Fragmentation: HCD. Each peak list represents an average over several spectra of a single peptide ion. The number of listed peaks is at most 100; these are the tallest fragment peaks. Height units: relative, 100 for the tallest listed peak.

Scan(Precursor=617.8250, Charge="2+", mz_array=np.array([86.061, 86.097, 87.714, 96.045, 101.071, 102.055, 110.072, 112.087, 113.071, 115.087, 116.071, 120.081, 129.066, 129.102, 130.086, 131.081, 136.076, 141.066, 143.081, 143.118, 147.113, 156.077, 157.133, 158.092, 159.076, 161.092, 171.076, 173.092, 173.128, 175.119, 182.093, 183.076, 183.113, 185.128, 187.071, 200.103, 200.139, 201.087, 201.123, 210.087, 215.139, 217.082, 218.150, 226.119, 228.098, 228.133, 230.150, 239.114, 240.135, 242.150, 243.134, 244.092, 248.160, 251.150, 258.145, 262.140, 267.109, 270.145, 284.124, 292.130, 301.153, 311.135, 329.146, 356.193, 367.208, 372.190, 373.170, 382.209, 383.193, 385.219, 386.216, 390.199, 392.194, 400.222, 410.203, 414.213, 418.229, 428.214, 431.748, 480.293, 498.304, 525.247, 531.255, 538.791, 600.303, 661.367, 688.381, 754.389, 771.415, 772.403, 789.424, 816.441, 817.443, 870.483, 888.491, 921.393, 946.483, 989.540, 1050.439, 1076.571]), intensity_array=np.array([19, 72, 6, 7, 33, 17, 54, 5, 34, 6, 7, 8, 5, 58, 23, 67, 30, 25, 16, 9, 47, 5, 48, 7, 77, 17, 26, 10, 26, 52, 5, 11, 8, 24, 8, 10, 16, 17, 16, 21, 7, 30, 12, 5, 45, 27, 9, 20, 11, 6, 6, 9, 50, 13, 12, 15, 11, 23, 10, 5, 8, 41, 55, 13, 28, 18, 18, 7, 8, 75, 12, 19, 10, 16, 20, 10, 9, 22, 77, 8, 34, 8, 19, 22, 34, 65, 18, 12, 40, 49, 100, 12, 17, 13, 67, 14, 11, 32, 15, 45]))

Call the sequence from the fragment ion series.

The precursor m/z of 617.8250 at charge 2+ translates to a neutral mass of 1233.635 Da.

Reading from the C-terminal end, the y series starts at water plus a proton (19.018):
y1 147.113: +128.095 = K
y2 248.160: +101.047 = T
y3 385.219: +137.059 = H
y4 498.304: +113.085 = L/I
y5 661.367: +163.063 = Y
y6 789.424: +128.057 = Q
y7 888.491: +99.067 = V
y8 989.540: +101.049 = T
y9 1076.571: +87.031 = S
Whole peptide (MH+) minus the last y ion: 158.07 = maybe A + S, or G + T; order not shown

That gives [158.07]STVQYLHTK; these steps do not settle the rest. Any L could be I.

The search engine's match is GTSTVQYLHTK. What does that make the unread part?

Gap 158.07 -> GT (158.069)
Peptide mass: 1233.635 Da (calculated).

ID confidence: very high
Marked peaks: y(6)+ 789.424 | b(2)+ 159.076 | y(3)+ 385.219 | L/I immonium 86.097 | a(2)+ 131.081 | y(7)+ 888.491 | y(5)+ 661.367 | y(1)-H2O+ 129.102 | b(4)-H2O+ 329.146 | H immonium 110.072 | y(2)+ 248.160 | y(6)-NH3+ 772.403 | y(1)+ 147.113 | b(3)-H2O+ 228.098 | y(9)+ 1076.571 | y(6)-H2O+ 771.415 | y(4)+ 498.304 | Q immonium 101.071 | y(8)+ 989.540 | Y immonium 136.076 | y(3)-H2O+ 367.208 | int. VQ 228.133 | int. TV-CO 173.128 | b(2)-H2O+ 141.066 | y(1)-NH3+ 130.086 | b(5)-H2O+ 428.214 | y(9)++ 538.791 | int. HT 239.114 | int. VQ-CO 200.139 | int. TV 201.123 | int. LH 251.150 | y(7)-H2O+ 870.483 | y(3)+ isotope 386.216 | int. YLH 414.213 | y(2)-H2O+ 230.150 | y(4)-H2O+ 480.293 | int. TV-H2O 183.113 | int. QY 292.130